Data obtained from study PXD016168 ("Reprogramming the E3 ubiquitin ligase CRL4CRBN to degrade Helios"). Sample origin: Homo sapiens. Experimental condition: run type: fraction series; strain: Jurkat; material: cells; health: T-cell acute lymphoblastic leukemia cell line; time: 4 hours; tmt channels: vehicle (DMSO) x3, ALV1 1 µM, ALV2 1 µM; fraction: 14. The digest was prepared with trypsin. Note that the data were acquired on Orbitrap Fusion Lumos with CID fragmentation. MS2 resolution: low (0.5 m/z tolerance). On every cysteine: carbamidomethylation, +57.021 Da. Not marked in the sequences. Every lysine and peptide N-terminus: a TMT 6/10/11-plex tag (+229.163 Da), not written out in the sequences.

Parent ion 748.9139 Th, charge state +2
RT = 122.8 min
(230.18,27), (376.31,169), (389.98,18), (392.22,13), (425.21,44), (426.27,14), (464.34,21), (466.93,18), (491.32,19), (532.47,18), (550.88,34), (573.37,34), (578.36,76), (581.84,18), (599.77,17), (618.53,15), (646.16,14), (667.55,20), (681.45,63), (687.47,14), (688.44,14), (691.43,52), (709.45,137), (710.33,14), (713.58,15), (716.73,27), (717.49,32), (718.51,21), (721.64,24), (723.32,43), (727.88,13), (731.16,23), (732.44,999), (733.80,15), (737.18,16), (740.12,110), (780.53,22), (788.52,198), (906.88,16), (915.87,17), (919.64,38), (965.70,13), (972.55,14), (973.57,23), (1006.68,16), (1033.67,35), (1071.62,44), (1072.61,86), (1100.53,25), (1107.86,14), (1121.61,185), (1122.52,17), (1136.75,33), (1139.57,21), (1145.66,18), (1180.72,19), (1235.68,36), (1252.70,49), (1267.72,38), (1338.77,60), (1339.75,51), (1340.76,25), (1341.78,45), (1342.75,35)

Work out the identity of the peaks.
788.52	y5
1121.61	b8
376.31	y1
709.45	b4
740.12	p-H2O^2
578.36	b3
681.45	a4
919.64	y6
1033.67	y7
464.34	b2
491.32	y2
1122.52	b8 isotope
710.33	b4 isotope

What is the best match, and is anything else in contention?
SFNMPSLDK, probability 0.99